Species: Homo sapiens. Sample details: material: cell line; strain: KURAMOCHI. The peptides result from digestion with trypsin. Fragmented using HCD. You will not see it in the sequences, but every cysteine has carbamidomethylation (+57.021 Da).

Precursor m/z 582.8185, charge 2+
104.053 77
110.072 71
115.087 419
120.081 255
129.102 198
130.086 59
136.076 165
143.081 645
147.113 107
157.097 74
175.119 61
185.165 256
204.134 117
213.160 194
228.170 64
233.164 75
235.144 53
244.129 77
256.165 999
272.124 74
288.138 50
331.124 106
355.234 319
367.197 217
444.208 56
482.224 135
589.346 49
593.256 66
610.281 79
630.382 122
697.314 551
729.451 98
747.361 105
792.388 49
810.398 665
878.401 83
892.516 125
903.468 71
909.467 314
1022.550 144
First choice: [Carbamyl]-VLVLSQDYGK (high, 99%)
Precursor mass error: +3.3 ppm
Share of listed intensity explained: 80%
Bond coverage: 9 of 9
Species: Homo sapiens
Measured neutral mass: 1163.622 Da
Order not shown by the fragments: none
Peak annotations:
mz,ion
256.165,b2
810.398,y7
143.081,b1
697.314,y6
115.087,a1
355.234,b3
909.467,y8
185.165,int LV-CO
367.197,y3
129.102,y1-H2O
213.160,int LV
136.076,immonium Y
1022.550,y9
482.224,y4
204.134,y2
147.113,y1
331.124,int SQD
610.281,y5
593.256,y5-NH3
228.170,a2
130.086,y1-NH3
444.208,int LSQD
792.388,y7-H2O